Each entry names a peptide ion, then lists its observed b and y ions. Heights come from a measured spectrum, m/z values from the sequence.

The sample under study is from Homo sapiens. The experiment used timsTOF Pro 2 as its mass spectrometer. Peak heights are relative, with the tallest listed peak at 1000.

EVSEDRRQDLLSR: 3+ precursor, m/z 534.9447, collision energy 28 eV
488.3191 <85> [y4] 522.3071 <602> [y8++] 558.2574 <424> [b9++] 579.8206 <161> [y9++] 603.3461 <263> [y5] 671.3415 <657> [b11++]
714.8575 <538> [b12++] 731.4046 <1000> [y6]

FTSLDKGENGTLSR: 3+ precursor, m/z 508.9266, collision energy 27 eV
249.1234 <578> [b2] 324.1772 <650> [y6++] 375.2350 <456> [y3] 476.2827 <452> [y4] 481.2567 <551> [y9++] 533.3042 <231> [y5]
538.7702 <277> [y10++] 595.3122 <396> [y11++] 638.8282 <1000> [y12++] 689.3521 <624> [y13++] 749.3828 <313> [b7] 776.3897 <366> [y7]
833.4112 <333> [y8] 961.5062 <241> [y9] 1076.5331 <475> [y10]

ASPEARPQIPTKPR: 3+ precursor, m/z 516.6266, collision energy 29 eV
299.6872 <518> [y5++] 400.2667 <691> [y3] 501.3144 <514> [y4] 582.3540 <1000> [y10++] 598.3671 <418> [y5] 646.8753 <582> [y11++]
695.4017 <606> [y12++] 738.9177 <365> [y13++] 936.5625 <379> [y8] 950.5054 <472> [b9]

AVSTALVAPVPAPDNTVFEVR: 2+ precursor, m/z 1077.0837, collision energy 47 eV
430.2296 <955> [b5] 543.3137 <703> [b6] 642.3821 <901> [b7] 713.4192 <207> [b8] 750.4145 <216> [y6] 909.5404 <775> [b10]
1076.5371 <1000> [y9] 1244.6270 <729> [y11] 1440.7482 <532> [y13]

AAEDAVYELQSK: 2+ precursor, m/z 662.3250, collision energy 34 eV
234.1448 <1000> [y2] 272.1241 <742> [b3] 387.1510 <434> [b4] 458.1881 <651> [b5] 475.2875 <470> [y4] 557.2566 <374> [b6]
604.3301 <414> [y5] 767.3934 <505> [y6] 866.4618 <677> [y7] 1052.5259 <374> [y9] 1181.5685 <283> [y10]

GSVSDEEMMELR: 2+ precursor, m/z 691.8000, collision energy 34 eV
244.1292 <398> [b3] 288.2030 <155> [y2] 331.1612 <356> [b4] 417.2456 <281> [y3] 446.1881 <411> [b5] 548.2861 <330> [y4]
575.2308 <492> [b6] 679.3266 <1000> [y5] 704.2733 <288> [b7] 808.3692 <641> [y6] 835.3138 <285> [b8] 937.4117 <583> [y7]
966.3543 <388> [b9] 1052.4387 <935> [y8] 1139.4707 <560> [y9] 1238.5392 <330> [y10]

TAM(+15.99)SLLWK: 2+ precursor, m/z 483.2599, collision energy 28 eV
333.1921 <464> [y2] 407.1595 <440> [b4] 446.2762 <284> [y3] 520.2436 <128> [b5] 559.3602 <512> [y4] 646.3923 <752> [y5]
793.4277 <1000> [y6] 864.4648 <192> [y7]

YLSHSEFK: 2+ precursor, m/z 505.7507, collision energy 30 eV
294.1812 <609> [y2] 423.2238 <541> [y3] 588.2776 <391> [b5] 647.3148 <671> [y5] 717.3203 <488> [b6] 734.3468 <1000> [y6]
847.4308 <140> [y7] 864.3887 <324> [b7]

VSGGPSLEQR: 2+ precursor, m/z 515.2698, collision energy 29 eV
303.1775 <668> [y2] 432.2201 <602> [y3] 545.3042 <672> [y4] 632.3362 <460> [y5] 729.3890 <633> [y6] 786.4105 <1000> [y7]
843.4319 <620> [y8] 930.4639 <907> [y9]

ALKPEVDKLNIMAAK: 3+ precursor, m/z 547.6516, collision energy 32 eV
289.1870 <635> [y3] 420.2275 <776> [y4] 444.7704 <335> [y8++] 497.8002 <682> [b9++] 502.2839 <917> [y9++] 533.3116 <688> [y5]
551.8181 <1000> [y10++] 616.3394 <735> [y11++] 647.3545 <424> [y6] 664.8658 <771> [y12++] 728.9133 <641> [y13++] 753.4141 <788> [b7]
760.4386 <471> [y7] 881.5091 <441> [b8] 888.5335 <847> [y8] 1003.5605 <577> [y9] 1102.6289 <953> [y10] 1108.6361 <171> [b10]
1231.6715 <412> [y11]